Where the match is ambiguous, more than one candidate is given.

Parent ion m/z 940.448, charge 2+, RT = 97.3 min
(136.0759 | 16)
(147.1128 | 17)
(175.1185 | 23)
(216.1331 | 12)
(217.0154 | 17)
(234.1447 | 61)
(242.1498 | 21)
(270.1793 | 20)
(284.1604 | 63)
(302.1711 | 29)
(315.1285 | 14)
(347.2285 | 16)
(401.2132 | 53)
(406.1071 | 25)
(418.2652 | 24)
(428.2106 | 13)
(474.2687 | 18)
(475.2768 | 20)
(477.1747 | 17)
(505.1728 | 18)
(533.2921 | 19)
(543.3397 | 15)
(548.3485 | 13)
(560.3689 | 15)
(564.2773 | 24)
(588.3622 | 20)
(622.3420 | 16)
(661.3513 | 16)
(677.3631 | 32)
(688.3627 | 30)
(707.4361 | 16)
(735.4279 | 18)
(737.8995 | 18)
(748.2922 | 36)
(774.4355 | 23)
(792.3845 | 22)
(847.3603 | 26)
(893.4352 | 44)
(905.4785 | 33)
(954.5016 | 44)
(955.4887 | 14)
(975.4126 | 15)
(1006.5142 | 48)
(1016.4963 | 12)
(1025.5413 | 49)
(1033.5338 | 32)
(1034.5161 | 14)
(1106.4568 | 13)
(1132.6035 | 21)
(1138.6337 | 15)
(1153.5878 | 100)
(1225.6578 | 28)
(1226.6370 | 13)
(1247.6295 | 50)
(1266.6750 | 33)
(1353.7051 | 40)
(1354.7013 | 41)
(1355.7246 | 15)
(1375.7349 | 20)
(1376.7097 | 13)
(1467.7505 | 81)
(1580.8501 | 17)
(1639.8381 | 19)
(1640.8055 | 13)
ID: C[+39.9949]FDVKDVQMLQDAISK
Probability correct: 70%
Peak labels: 147.1128 [y1], 216.1331 [y2-H2O], 234.1447 [y2], 315.1285 [internal-QDA], 347.2285 [y3], 406.1071 [b3], 418.2652 [y4], 428.2106 [internal-LQDA], 505.1728 [b4], 533.2921 [y5], 661.3513 [y6], 688.3627 [y12^2], 737.8995 [y13^2], 748.2922 [b6], 774.4355 [y7], 847.3603 [b7], 905.4785 [y8], 1033.5338 [y9], 1106.4568 [b9], 1132.6035 [y10], 1247.6295 [y11], 1375.7349 [y12]

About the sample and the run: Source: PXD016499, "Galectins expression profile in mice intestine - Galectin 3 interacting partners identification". Taxonomy: Mus musculus. Sample details: strain: C57BL/6; material: jejunum enterocytes. Cleaved with trypsin. MS/MS fragmentation: HCD.